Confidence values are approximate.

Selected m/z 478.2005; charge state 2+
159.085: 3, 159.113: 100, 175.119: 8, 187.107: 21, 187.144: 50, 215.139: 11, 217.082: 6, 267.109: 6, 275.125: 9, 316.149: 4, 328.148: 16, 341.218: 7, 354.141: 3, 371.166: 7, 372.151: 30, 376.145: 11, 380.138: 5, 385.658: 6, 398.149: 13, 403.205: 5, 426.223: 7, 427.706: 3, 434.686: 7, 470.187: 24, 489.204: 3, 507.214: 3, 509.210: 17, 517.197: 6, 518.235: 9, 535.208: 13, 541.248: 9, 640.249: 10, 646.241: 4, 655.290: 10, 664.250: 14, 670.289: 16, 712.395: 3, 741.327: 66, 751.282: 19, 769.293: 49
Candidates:
  SVEMHHES (high)
Mods: none
Calculated monoisotopic mass: 954.3865 Da
Matched intensity: 53%
Backbone bonds with an ion: 5 of 7
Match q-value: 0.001
Stretches of unproven order: H6-S8
Interpreted peaks: a2 159.113; y6 769.293; y3 372.151; b2 187.107; y6-H2O 751.282; y4 509.210; EMHH internal 535.208; EMH internal 398.149; y6-H2O^2+ 376.145; y5 640.249; HH internal 275.125; y7^2+ 434.686; HE internal 267.109; y2-H2O 217.082; EMH-H2O internal 380.138; b3 316.149; y3-H2O 354.141

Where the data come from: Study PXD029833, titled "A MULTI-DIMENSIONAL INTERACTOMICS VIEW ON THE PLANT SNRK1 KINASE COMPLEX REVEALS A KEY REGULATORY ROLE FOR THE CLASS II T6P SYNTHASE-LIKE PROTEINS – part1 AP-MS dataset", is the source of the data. The sample was sourced from Arabidopsis thaliana. Proteolysis was carried out with trypsin.